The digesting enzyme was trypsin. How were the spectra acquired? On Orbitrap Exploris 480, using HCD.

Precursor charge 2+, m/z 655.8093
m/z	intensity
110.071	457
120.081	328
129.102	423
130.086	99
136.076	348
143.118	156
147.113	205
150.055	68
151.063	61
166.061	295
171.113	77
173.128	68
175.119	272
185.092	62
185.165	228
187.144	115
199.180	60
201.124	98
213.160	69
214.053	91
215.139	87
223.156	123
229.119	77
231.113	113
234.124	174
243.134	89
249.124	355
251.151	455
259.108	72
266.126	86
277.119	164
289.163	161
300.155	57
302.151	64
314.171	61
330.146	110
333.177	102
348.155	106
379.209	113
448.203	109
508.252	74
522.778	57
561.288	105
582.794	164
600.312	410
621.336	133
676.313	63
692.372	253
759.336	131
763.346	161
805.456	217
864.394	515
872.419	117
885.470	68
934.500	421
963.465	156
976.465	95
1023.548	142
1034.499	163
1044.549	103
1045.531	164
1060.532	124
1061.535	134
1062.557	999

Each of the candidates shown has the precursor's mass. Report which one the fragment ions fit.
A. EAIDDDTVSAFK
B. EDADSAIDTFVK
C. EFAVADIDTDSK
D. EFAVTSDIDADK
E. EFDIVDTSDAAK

Result: D, EFAVTSDIDADK. Matched b and y fragment ions: 2 for A, 1 for B, 6 for C, 11 for D and 3 for E.

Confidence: high, 99%
Fragment annotation:
imm F	120.08
y(1)-H2O	129.10
y(1)-NH3	130.09
y(1)	147.11
a(2)	249.12
b(2)-H2O	259.11
b(2)	277.12
internal IDA	300.16
b(3)-H2O	330.15
y(3)	333.18
b(3)	348.16
y(4)	448.20
y(5)	561.29
y(6)	676.31
y(7)	763.35
y(8)	864.39
y(9)	963.47
y(10)	1034.50